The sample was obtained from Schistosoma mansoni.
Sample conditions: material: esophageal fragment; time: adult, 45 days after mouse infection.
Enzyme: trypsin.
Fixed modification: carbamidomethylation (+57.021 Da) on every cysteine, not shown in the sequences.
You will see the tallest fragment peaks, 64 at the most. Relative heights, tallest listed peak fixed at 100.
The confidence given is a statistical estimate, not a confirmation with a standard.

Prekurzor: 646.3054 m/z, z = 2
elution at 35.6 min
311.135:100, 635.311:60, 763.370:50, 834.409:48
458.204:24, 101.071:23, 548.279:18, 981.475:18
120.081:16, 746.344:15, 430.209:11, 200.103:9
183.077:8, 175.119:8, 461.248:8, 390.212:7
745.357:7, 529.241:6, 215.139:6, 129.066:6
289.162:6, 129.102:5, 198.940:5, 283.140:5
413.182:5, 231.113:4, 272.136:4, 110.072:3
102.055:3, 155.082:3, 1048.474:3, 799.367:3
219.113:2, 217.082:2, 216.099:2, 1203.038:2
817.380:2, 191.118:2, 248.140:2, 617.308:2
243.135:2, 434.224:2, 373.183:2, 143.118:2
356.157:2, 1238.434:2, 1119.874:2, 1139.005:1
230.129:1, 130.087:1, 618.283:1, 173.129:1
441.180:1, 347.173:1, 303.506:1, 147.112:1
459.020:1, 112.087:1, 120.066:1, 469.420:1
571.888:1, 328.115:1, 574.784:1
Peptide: [Gln->pyro-Glu]-QAQFAQSSATNR
Assignment confidence: confident, 99%
Chemical formula: C53H82N18O20
Calculated monoisotopic mass: 1290.5953 Da
Mass error: +0.8 ppm
Explained intensity: 86%
Bonds covered: 10 of 11
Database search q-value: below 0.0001
Neutral mass: 1290.596 Da
Identified fragments: 101.071 -> Q immonium, 112.087 -> R-NH3 immonium, 120.081 -> F immonium, 155.082 -> a2, 175.119 -> y1, 183.077 -> b2, 191.118 -> int. FA-CO, 200.103 -> int. AQ, 216.099 -> int. QS, 219.113 -> int. FA, 272.136 -> y2-NH3, 283.140 -> a3, 289.162 -> y2, 311.135 -> b3, 347.173 -> int. AQF, 373.183 -> y3-NH3, 390.212 -> y3, 430.209 -> a4, 441.180 -> b4-NH3, 458.204 -> b4, 461.248 -> y4, 529.241 -> b5, 548.279 -> y5, 618.283 -> y6-NH3, 635.311 -> y6, 745.357 -> y7-H2O, 746.344 -> y7-NH3, 763.370 -> y7, 817.380 -> y8-NH3, 834.409 -> y8, 981.475 -> y9